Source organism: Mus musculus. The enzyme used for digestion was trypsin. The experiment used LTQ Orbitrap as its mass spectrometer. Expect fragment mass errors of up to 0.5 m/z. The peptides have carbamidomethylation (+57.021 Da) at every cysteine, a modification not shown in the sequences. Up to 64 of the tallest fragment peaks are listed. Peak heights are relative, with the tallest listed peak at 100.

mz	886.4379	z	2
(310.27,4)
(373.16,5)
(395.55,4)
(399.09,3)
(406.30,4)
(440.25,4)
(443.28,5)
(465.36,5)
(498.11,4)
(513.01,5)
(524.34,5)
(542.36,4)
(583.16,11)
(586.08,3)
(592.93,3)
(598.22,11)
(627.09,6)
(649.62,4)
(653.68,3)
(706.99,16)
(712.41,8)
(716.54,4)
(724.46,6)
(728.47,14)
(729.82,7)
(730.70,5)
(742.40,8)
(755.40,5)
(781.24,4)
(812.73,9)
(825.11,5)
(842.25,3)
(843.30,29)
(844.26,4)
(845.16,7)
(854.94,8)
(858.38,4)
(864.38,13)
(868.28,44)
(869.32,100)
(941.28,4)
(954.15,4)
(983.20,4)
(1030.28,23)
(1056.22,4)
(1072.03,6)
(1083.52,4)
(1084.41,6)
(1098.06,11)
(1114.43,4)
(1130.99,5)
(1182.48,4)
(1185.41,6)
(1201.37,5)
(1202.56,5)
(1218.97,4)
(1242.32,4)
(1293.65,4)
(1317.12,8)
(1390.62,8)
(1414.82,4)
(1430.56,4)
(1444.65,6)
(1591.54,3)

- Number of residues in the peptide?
  It has 16 residues.

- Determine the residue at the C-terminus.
  Arginine, R.

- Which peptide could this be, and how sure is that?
  LDILDTAGQEEFGAMR(+6)
Probability: 99%

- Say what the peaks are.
  y4 at 440.25; y13-H2O^2+ at 706.99; b7 at 742.40; b8-H2O at 781.24; y7 at 845.16; y9 at 1030.28; b10 at 1056.22; y10-NH3 at 1084.41; y11 at 1202.56; y13 at 1430.56; b15 at 1591.54

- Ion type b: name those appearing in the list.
  b7, b10 and b15.

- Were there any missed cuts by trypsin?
  None.

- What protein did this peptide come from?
  Ras-related protein R-Ras2 (Rras2, P62071), residues 64 to 79; the same sequence is also encoded elsewhere (other genes: 1).